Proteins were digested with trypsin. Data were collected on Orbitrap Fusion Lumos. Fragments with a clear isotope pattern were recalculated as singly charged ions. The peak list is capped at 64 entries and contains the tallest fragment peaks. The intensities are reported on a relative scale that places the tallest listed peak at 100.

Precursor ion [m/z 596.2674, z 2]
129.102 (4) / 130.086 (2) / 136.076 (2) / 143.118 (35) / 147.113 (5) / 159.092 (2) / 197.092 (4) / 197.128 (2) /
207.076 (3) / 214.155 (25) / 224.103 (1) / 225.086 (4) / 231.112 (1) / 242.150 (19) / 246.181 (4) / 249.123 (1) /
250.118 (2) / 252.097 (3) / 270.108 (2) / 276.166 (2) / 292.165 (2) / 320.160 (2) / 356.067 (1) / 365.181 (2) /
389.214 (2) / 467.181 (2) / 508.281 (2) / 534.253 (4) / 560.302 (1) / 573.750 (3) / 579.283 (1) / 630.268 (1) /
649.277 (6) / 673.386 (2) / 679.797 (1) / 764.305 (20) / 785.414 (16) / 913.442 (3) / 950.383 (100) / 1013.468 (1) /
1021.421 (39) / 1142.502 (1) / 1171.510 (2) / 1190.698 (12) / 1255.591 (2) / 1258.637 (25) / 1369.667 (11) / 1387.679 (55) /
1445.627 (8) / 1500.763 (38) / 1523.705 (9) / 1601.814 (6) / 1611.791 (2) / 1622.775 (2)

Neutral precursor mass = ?
Taking the proton mass 1.00728 off the m/z and then multiplying by 2 gives 1190.520 Da.

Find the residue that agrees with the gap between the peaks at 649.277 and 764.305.
The difference is 115.028, which corresponds to aspartate (D), residue mass 115.027.

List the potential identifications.
(+57.02)-IAWDDEETR, probability 85%

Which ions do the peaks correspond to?
143.118 [a1] | 159.092 [immonium W] | 214.155 [a2] | 242.150 [b2] | 276.166 [y2] | 467.181 [y7-17(2+)] | 534.253 [y4] | 649.277 [y5] | 764.305 [y6] | 950.383 [y7] | 1021.421 [y8]

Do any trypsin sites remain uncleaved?
Zero missed sites.

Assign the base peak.
The annotation at m/z 950.383 is y7, which stands for the last 7 residues (WDDEETR), charge 1+.

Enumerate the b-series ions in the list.
b2.

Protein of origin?
Propionyl-CoA carboxylase alpha chain, mitochondrial (PCCA, P05165), residues 231 to 239.